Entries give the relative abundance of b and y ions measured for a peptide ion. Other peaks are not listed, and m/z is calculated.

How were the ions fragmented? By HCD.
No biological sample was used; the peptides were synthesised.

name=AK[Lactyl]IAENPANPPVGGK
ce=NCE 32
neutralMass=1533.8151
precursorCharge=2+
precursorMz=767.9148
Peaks
* 147.113 -> 7 (y(1))
* 204.134 -> 5 (y(2))
* 261.156 -> 9 (y(3))
* 272.160 -> 51 (b(2))
* 370.208 -> 4 (y(8)²⁺)
* 385.245 -> 11 (b(3))
* 434.232 -> 1 (b(8)²⁺)
* 456.282 -> 6 (b(4))
* 554.330 -> 100 (y(6))
* 585.324 -> 7 (b(5))
* 632.338 -> 8 (y(13)²⁺)
* 666.351 -> 2 (b(13)²⁺)
* 668.373 -> 20 (y(7))
* 699.367 -> 10 (b(6))
* 732.396 -> 8 (y(14)²⁺)
* 739.410 -> 2 (y(8))
* 836.462 -> 16 (y(9))
* 867.457 -> 9 (b(8))
* 950.505 -> 16 (y(10))
* 981.500 -> 1 (b(9))
* 1079.548 -> 9 (y(11))
* 1150.585 -> 17 (y(12))
* 1263.669 -> 2 (y(13))

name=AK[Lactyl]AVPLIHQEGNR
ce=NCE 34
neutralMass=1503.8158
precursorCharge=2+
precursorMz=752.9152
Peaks
* 175.119 -> 8 (y(1))
* 272.160 -> 36 (b(2))
* 343.198 -> 60 (b(3))
* 346.183 -> 6 (y(3))
* 370.675 -> 3 (y(6)²⁺)
* 427.217 -> 2 (y(7)²⁺)
* 442.266 -> 4 (b(4))
* 475.226 -> 2 (y(4))
* 483.759 -> 2 (y(8)²⁺)
* 532.286 -> 18 (y(9)²⁺)
* 581.820 -> 3 (y(10)²⁺)
* 603.284 -> 5 (y(5))
* 652.403 -> 1 (b(6))
* 717.397 -> 1 (y(12)²⁺)
* 740.343 -> 16 (y(6))
* 853.427 -> 8 (y(7))
* 966.512 -> 4 (y(8))
* 1063.564 -> 100 (y(9))
* 1162.633 -> 8 (y(10))
* 1233.670 -> 17 (y(11))

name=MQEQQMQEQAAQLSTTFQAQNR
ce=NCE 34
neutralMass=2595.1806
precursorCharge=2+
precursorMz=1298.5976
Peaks
* 175.119 -> 26 (y(1))
* 260.106 -> 38 (b(2))
* 389.149 -> 27 (b(3))
* 417.220 -> 32 (y(3))
* 488.258 -> 27 (y(4))
* 517.208 -> 32 (b(4))
* 645.266 -> 29 (b(5))
* 763.385 -> 32 (y(6))
* 1052.512 -> 100 (y(9))
* 1165.596 -> 50 (y(10))
* 1293.655 -> 36 (y(11))
* 1435.729 -> 35 (y(13))

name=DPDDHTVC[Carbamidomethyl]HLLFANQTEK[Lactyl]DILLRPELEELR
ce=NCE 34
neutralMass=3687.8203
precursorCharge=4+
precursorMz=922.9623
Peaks
* 175.119 -> 27 (y(1))
* 213.087 -> 10 (b(2))
* 288.203 -> 51 (y(2))
* 328.114 -> 11 (b(3))
* 417.246 -> 10 (y(3))
* 443.141 -> 7 (b(4))
* 577.830 -> 6 (y(9)²⁺)
* 580.200 -> 7 (b(5))
* 634.372 -> 7 (y(10)²⁺)
* 659.372 -> 15 (y(5))
* 681.247 -> 8 (b(6))
* 690.914 -> 59 (y(11)²⁺)
* 748.428 -> 18 (y(12)²⁺)
* 780.316 -> 11 (b(7))
* 788.415 -> 3 (y(6))
* 848.486 -> 24 (y(13)²⁺)
* 885.468 -> 23 (y(7))
* 913.007 -> 29 (y(14)²⁺)
* 963.531 -> 71 (y(15)²⁺)
* 1027.560 -> 24 (y(16)²⁺)
* 1084.582 -> 70 (y(17)²⁺)
* 1120.100 -> 92 (y(18)²⁺)
* 1193.634 -> 100 (y(19)²⁺)
* 1250.176 -> 75 (y(20)²⁺)
* 1306.718 -> 17 (y(21)²⁺)
* 1380.821 -> 5 (y(11))

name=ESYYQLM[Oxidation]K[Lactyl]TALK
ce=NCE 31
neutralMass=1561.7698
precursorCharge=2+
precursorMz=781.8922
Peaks
* 147.113 -> 100 (y(1))
* 217.082 -> 36 (b(2))
* 260.197 -> 28 (y(2))
* 331.234 -> 15 (y(3))
* 380.145 -> 21 (b(3))
* 432.282 -> 22 (y(4))
* 543.209 -> 6 (b(4))
* 592.323 -> 11 (y(9)²⁺)
* 632.398 -> 26 (y(5))
* 717.371 -> 24 (y(11)²⁺)
* 779.433 -> 47 (y(6))
* 784.351 -> 12 (b(6))
* 892.517 -> 27 (y(7))
* 931.387 -> 1 (b(7))
* 1020.576 -> 32 (y(8))
* 1183.639 -> 21 (y(9))
* 1346.702 -> 3 (y(10))

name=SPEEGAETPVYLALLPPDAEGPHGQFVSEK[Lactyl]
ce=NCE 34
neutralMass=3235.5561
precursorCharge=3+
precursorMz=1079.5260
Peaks
* 110.071 -> 10 (y(1)²⁺)
* 185.092 -> 25 (b(2))
* 314.135 -> 20 (b(3))
* 700.278 -> 23 (b(7))
* 785.363 -> 25 (y(14)²⁺)
* 801.326 -> 25 (b(8))
* 833.889 -> 89 (y(15)²⁺)
* 997.447 -> 93 (b(10))
* 1160.511 -> 64 (b(11))
* 1344.632 -> 16 (b(13))
* 1357.638 -> 17 (y(12))
* 1569.718 -> 13 (y(14))
* 1666.771 -> 100 (y(15))

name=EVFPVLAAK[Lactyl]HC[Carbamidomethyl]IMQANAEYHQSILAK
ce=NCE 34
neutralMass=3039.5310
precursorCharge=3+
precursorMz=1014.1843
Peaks
* 147.113 -> 89 (y(1))
* 218.150 -> 30 (y(2))
* 229.118 -> 100 (b(2))
* 331.234 -> 22 (y(3))
* 659.409 -> 32 (y(6))
* 796.468 -> 25 (y(7))
* 959.531 -> 26 (y(8))
* 1344.691 -> 30 (y(12))

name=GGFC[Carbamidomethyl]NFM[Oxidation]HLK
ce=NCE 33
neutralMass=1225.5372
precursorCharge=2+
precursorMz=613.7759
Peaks
* 115.050 -> 4 (b(2))
* 147.113 -> 59 (y(1))
* 260.197 -> 46 (y(2))
* 262.119 -> 36 (b(3))
* 346.183 -> 2 (y(5)²⁺)
* 397.256 -> 68 (y(3))
* 422.149 -> 6 (b(4))
* 544.291 -> 42 (y(4))
* 585.265 -> 20 (y(9)²⁺)
* 691.360 -> 49 (y(5))
* 805.403 -> 100 (y(6))
* 1169.523 -> 5 (y(9))

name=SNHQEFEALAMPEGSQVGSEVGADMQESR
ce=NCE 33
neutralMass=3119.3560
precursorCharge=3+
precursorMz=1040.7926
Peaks
* 175.119 -> 34 (y(1))
* 262.151 -> 26 (y(2))
* 467.200 -> 20 (b(4))
* 472.199 -> 18 (b(8)²⁺)
* 596.242 -> 17 (b(5))
* 650.293 -> 42 (y(5))
* 836.357 -> 23 (y(7))
* 872.353 -> 28 (b(7))
* 893.378 -> 74 (y(8))
* 931.913 -> 33 (y(18)²⁺)
* 943.390 -> 59 (b(8))
* 992.447 -> 32 (y(9))
* 1056.474 -> 33 (b(9))
* 1121.489 -> 18 (y(10))
* 1127.512 -> 80 (b(10))
* 1208.521 -> 26 (y(11))
* 1258.552 -> 35 (b(11))
* 1265.543 -> 100 (y(12))
* 1364.611 -> 25 (y(13))
* 1365.592 -> 20 (b(26)²⁺)

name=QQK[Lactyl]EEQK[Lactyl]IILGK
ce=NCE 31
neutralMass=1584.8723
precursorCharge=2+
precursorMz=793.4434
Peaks
* 147.113 -> 94 (y(1))
* 204.134 -> 81 (y(2))
* 257.124 -> 48 (b(2))
* 317.218 -> 100 (y(3))
* 422.196 -> 18 (b(6)²⁺)
* 430.302 -> 75 (y(4))
* 522.254 -> 5 (b(7)²⁺)
* 543.386 -> 9 (y(5))
* 720.391 -> 16 (b(11)²⁺)
* 729.414 -> 54 (y(11)²⁺)
* 743.503 -> 8 (y(6))
* 871.561 -> 24 (y(7))
* 1000.604 -> 22 (y(8))
* 1129.646 -> 29 (y(9))
* 1156.584 -> 17 (b(8))
* 1329.762 -> 25 (y(10))

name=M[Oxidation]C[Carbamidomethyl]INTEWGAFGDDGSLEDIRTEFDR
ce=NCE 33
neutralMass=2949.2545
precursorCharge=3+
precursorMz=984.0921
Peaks
* 175.119 -> 78 (y(1))
* 412.206 -> 3 (y(6)²⁺)
* 437.214 -> 15 (y(3))
* 468.749 -> 46 (y(7)²⁺)
* 526.262 -> 5 (y(8)²⁺)
* 566.257 -> 4 (y(4))
* 667.305 -> 12 (y(5))
* 690.841 -> 4 (y(11)²⁺)
* 719.352 -> 100 (y(12)²⁺)
* 776.866 -> 55 (y(13)²⁺)
* 834.379 -> 7 (y(14)²⁺)
* 862.890 -> 22 (y(15)²⁺)
* 936.424 -> 25 (y(16)²⁺)
* 936.490 -> 17 (y(7))
* 971.943 -> 24 (y(17)²⁺)
* 1000.453 -> 89 (y(18)²⁺)
* 1051.517 -> 7 (y(8))
* 1093.493 -> 72 (y(19)²⁺)
* 1158.014 -> 25 (y(20)²⁺)
* 1208.538 -> 22 (y(21)²⁺)
* 1265.559 -> 45 (y(22)²⁺)
* 1322.102 -> 13 (y(23)²⁺)
* 1437.697 -> 11 (y(12))

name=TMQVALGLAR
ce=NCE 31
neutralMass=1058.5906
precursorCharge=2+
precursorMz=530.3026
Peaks
* 175.119 -> 100 (y(1))
* 233.095 -> 34 (b(2))
* 246.156 -> 36 (y(2))
* 300.695 -> 10 (y(6)²⁺)
* 361.154 -> 36 (b(3))
* 416.262 -> 53 (y(4))
* 460.222 -> 8 (b(4))
* 479.779 -> 5 (y(9)²⁺)
* 529.346 -> 42 (y(5))
* 600.383 -> 99 (y(6))
* 644.344 -> 18 (b(6))
* 699.451 -> 70 (y(7))
* 701.365 -> 8 (b(7))
* 827.510 -> 68 (y(8))